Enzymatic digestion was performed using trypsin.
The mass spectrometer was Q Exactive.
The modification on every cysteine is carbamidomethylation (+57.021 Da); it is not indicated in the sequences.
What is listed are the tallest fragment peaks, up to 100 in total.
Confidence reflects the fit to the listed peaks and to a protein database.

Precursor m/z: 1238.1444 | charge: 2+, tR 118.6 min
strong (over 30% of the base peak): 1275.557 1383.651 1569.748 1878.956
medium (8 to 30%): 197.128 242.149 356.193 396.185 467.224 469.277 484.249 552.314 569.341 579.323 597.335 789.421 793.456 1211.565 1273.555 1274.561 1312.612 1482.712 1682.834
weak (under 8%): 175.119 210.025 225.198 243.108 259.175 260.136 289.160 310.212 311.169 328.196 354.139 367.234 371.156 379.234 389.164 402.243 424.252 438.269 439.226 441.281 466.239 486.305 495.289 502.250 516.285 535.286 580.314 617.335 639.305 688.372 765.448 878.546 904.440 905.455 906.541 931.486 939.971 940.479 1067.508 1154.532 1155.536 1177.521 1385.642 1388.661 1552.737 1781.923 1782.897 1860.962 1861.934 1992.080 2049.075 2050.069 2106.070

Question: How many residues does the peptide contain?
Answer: The peptide has 25 residues.

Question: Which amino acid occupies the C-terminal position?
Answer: The residue is arginine (R).

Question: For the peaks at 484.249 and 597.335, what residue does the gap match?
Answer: Observed 113.086, residue mass 113.084, matched to leucine or isoleucine (L/I).

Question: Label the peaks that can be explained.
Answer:
175.119 y1
289.160 y2
402.243 y3
516.285 y4
617.335 y5
688.372 y6
789.421 y7
904.440 y8
1067.508 y9
1154.532 y10
1211.565 y11
1312.612 y12
1383.651 y13
1482.712 y14
1569.748 y15
1682.834 y16
1781.923 y17
1878.956 y18
939.971 y18^2+
2049.075 y20
2106.070 y21
242.149 b3
484.249 b6
597.335 b7
793.456 b9
906.541 b10
1552.737 y15-NH3
1860.962 y18-H2O
1861.934 y18-NH3
466.239 b6-H2O
467.224 b6-NH3
579.323 b7-H2O
580.314 b7-NH3
569.341 a7
878.546 a10
197.128 int. PV
243.108 int. QGG
310.212 int. LPV
356.193 int. LQGG
367.234 int. GLPV
389.164 int. DTAT
940.479 y18^2+ iso1
2050.069 y20 iso1

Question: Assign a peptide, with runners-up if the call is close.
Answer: GALQGGLPVLSVATGSYDTATNLNR [high]

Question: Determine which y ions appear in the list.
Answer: y1, y2, y3, y4, y5, y6, y7, y8, y9, y10, y11, y12, y13, y14, y15, y16, y17, y18, y20 and y21.

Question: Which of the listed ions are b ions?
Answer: b3, b6, b7, b9 and b10.

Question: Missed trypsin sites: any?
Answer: It has none.